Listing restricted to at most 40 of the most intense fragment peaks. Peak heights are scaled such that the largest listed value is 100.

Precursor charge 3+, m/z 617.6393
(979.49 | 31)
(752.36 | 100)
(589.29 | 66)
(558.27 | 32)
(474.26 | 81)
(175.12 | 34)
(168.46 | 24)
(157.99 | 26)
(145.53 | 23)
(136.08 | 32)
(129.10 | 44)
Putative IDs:
1. KDANKEWNLYDLADR - very likely
Modified residues: none
Chemical formula: C81H123N23O27
Calculated mass: 1849.8959 Da
Error: +0.1 ppm
Matched intensity: 70%
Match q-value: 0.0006
Protein match: Glutamate decarboxylase (CPZ25_017700, A0A4P9CDW7)
Location: 385-399
Taxon: Eubacterium maltosivorans
Precursor neutral mass: 1849.896 Da
Stretches of unproven order: K1-W7, N8-L9, L12-D14
Marked peaks:
175.12 y1
474.26 y4
589.29 y5
752.36 y6
979.49 y8
136.08 imm Y

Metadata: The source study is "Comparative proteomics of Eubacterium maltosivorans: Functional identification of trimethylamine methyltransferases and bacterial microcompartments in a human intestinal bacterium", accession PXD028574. Sampled organism(s): Eubacterium maltosivorans. Cell pellets were sonicated, reduced (DTT), denatured (urea), alkylated (acrylamide), cleaned up by PAC on speedbeads, trypsin-digested overnight; peptides analysed by nanoLC-MS/MS on an Orbitrap Exploris 480. The sample: material: cells; medium: basal medium with 2.5 g/L peptone and 2.5 g/L yeast extract; treatment: carnitine; dose: 20 mM; time: late exponential phase. Enzyme used for proteolysis: trypsin. Fragmentation was carried out by HCD, with Orbitrap Exploris 480 as the instrument.